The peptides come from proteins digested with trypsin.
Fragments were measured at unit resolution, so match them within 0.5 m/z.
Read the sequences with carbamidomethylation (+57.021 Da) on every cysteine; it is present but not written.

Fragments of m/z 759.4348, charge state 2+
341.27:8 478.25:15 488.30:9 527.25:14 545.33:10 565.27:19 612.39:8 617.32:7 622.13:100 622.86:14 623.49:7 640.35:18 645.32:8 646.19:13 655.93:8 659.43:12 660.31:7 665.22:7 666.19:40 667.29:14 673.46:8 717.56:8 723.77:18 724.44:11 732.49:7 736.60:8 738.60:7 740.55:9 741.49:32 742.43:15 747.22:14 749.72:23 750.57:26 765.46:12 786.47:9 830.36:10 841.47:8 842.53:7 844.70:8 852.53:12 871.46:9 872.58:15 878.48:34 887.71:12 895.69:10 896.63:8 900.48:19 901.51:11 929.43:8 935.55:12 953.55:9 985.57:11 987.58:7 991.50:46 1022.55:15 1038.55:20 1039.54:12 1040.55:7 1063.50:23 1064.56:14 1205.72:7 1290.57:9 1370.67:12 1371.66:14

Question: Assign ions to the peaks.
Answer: {"478.25": "y4", "565.27": "y5", "666.19": "y6", "765.46": "y7", "878.48": "y8", "991.50": "y9", "1205.72": "y11", "527.25": "b5", "640.35": "b6", "852.53": "b8", "953.55": "b9", "1040.55": "b10", "1371.66": "b13", "623.49": "b6-NH3", "935.55": "b9-H2O", "1022.55": "b10-H2O", "612.39": "a6", "750.57": "precursor-H2O++", "667.29": "y6 isotope"}

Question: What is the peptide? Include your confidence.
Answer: IAQDVIIVTSSLMK
Chance of being right: 99%
Close rivals: -